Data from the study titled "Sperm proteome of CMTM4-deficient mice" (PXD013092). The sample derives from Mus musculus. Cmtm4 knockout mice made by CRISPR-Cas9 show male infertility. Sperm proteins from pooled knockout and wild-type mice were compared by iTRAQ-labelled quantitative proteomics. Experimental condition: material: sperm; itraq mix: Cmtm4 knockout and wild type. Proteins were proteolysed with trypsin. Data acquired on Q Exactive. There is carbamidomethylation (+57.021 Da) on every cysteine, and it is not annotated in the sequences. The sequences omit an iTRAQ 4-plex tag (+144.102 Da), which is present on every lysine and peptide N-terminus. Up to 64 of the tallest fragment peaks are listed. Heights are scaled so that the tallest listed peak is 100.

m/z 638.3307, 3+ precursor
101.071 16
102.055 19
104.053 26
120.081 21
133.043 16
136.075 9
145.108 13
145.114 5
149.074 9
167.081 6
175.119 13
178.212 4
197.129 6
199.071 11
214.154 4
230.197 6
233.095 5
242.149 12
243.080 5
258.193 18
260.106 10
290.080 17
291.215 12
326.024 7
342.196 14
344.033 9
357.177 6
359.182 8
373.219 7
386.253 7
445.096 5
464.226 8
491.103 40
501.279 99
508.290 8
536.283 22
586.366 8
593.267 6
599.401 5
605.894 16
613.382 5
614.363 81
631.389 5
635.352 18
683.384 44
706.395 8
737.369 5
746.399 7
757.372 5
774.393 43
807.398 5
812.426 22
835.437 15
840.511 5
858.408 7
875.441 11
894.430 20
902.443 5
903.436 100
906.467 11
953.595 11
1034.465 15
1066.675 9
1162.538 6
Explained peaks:
m/z 175.119: y1
m/z 464.226: y3
m/z 593.267: y4
m/z 807.398: y6
m/z 894.430: y7
m/z 373.219: b2
m/z 536.283: b3
m/z 635.352: b4
m/z 706.395: b5
m/z 835.437: b6
m/z 906.467: b7
m/z 359.182: y2-H2O
m/z 508.290: a3
m/z 102.055: imm E
m/z 136.075: imm Y
m/z 145.108: whole tag
Putative IDs:
1) DLYVAEALSTLESW(+15.99)R	0.40